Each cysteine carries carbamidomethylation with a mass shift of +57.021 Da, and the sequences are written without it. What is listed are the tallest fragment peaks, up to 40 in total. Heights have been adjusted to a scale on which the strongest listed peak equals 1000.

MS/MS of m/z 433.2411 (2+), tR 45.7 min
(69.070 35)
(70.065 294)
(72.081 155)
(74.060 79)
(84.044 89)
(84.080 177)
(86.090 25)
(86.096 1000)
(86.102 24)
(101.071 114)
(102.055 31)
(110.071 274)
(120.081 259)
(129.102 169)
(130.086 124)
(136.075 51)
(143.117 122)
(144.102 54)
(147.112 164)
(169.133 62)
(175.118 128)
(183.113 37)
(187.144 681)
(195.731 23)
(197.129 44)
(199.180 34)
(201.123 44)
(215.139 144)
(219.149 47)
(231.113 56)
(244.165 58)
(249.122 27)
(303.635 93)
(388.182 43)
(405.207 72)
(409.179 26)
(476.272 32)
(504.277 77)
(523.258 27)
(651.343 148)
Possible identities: {"TLFVTER": "95%"}
Chemical formula: C39H64N10O12
Monoisotopic mass: 864.4705 Da
Error: -3.3 ppm
Explained intensity: 59%
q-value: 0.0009
Protein's organism: Homo sapiens
Observed mass: 864.468 Da
Interpreted peaks: {"y1 +R": 175.12, "y3 +TE": 405.21, "y4 +V": 504.28, "y5 +F": 651.34, "b2 +TL": 215.14, "y3-NH3": 388.18, "b2-H2O": 197.13, "a1": 74.06, "a2": 187.14, "internal-VT-H2O": 183.11, "internal-VT": 201.12, "imm V": 72.08, "imm E-H2O": 84.04, "imm L/I": 86.10, "imm E": 102.06, "imm F": 120.08}

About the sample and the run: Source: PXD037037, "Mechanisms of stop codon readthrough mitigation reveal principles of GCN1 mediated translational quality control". The study's record names Caenorhabditis elegans and Homo sapiens. Peptides were produced with trypsin as the protease. Run on Q Exactive HF, fragmented with HCD.